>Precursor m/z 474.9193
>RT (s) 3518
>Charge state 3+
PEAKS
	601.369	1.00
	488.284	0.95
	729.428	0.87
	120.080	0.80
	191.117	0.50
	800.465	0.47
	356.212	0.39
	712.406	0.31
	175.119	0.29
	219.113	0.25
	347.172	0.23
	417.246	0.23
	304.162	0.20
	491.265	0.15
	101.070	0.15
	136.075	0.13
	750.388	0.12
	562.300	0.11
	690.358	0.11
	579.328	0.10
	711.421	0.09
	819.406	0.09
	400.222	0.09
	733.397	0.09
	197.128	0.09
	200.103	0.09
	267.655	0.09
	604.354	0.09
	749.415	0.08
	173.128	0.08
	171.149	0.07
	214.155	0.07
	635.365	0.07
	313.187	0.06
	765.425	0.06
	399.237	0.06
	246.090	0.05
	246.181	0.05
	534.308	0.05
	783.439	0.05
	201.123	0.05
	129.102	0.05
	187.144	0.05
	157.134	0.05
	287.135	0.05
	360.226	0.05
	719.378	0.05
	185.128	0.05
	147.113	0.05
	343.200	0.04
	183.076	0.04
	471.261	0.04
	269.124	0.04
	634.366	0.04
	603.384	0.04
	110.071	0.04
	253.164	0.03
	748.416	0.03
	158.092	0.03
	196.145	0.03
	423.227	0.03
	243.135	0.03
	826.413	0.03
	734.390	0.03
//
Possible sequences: {"LREYQELMNVK": "99%"}
PTMs: none | Molecular formula: C62H103N17O19S | Calculated monoisotopic mass: 1421.7337 Da | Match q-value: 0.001 | Protein's organism: Homo sapiens | Observed mass: 1421.736 Da | Cleavage: one end was not made by the enzyme | Order not fixed by the main ion series: L1-E3
What each peak is: imm. Q (101.07), y1-18 (129.10), imm. Y (136.08), y1 (147.11), b3-18^2 (191.12), y2 (246.18), b2-17 (253.16), y3-17 (343.20), y3 (360.23), b3 (399.24), y4 (491.27), a4 (534.31), b4 (562.30), y5 (604.35), b5 (690.36), y6 (733.40), b6 (819.41)

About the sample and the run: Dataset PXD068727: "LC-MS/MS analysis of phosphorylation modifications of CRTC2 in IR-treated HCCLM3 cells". In terms of species, the sample is from Homo sapiens. The sample: strain: HCCLM3; material: cells; treatment: ionizing irradiation; extract: CRTC2 pull-down, tryptic digest. Peptides were produced with trypsin as the protease. Measured on Orbitrap Eclipse (HCD).